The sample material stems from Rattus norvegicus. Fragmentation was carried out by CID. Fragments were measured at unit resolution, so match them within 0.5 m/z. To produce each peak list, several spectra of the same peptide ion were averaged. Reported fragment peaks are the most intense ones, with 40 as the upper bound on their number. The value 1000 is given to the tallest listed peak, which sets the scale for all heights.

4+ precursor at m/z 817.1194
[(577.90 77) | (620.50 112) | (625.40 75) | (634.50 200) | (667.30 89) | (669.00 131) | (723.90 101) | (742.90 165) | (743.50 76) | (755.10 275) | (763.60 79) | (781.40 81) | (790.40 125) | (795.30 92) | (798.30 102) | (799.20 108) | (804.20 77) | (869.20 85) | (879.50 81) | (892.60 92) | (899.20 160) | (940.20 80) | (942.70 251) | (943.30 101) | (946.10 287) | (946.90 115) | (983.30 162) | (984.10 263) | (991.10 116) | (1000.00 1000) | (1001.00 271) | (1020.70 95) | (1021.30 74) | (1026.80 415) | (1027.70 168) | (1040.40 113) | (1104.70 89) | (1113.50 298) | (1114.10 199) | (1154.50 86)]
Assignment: STELC(+57.02)AGHLAGGIDSC(+57.02)QGDSGGPLVC(+57.02)FEKDK
Probability correct: 0.99
PTMs: carbamidomethylation on C5, carbamidomethylation on C16 and carbamidomethylation on C26 | Calculated mass: 3264.4486 Da | Explained intensity: 59% | Bonds covered: 11 of 30 | From protein: Plasminogen (Plg, Q01177) | Residues: 743-773 | Residues the ladder does not order: S1-T2, E3-L4, A6-H8, L9-A10, S15-Q17, G18-D19, S20-K31
Marked peaks: 669.00 [y12 2+]; 755.10 [y14 2+ +GD]; 942.70 [y17 2+ +SC(+57.02)Q]; 1000.00 [y18 2+ +D]; 667.30 [y18 3+]; 723.90 [y20 3+ +GI]; 1113.50 [y21 2+ +G]; 742.90 [y21 3+]; 804.20 [y23 3+ +LA]; 892.60 [y26 3+ +AGH]; 946.10 [y27 3+ +C(+57.02)]; 1026.80 [y29 3+ +EL]; 1040.40 [b10]; 1154.50 [b12 +GG]; 577.90 [b12 2+]; 634.50 [b13 2+ +I]; 879.50 [b17 2+]; 899.20 [y16 2+ or b18-H2O 2+]